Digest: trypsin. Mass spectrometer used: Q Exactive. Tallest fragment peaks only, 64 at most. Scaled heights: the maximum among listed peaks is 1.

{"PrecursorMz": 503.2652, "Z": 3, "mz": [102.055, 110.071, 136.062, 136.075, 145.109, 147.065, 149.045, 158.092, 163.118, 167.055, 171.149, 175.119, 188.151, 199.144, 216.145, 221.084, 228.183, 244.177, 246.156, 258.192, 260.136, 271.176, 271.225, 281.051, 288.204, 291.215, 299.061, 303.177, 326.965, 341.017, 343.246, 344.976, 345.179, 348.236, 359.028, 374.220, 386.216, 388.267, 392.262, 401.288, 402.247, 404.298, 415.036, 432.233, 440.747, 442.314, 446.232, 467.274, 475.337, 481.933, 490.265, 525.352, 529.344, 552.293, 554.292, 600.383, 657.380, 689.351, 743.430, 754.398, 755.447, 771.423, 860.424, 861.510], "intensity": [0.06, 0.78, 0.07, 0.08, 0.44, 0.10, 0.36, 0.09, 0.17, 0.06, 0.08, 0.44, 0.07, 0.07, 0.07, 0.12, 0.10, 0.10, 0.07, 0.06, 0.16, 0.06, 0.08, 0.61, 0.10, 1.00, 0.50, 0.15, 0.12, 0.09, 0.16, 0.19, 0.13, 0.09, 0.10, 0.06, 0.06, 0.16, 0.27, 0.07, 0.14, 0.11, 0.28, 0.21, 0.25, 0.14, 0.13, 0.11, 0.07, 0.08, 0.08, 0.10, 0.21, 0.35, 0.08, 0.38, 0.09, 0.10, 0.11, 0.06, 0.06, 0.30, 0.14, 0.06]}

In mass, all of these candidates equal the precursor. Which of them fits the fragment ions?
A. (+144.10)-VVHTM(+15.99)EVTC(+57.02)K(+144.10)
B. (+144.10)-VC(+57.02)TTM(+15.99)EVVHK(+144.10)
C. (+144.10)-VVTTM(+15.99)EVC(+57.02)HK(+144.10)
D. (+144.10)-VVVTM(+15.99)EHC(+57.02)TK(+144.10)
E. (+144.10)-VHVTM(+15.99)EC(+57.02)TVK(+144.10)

D. Looking at matched b and y ions, we get 4 for A, 3 for B, 3 for C, 8 for D and 2 for E.

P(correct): 99%
Labelled peaks:
102.055 → Imm-E
110.071 → Imm-H
145.109 → intact tag
244.177 → b1
291.215 → y1
343.246 → b2
345.179 → y4^2
392.262 → y2
442.314 → b3
481.933 → precursor-CH4SO^3
525.352 → b4-H2O
552.293 → y3
689.351 → y4
754.398 → precursor^2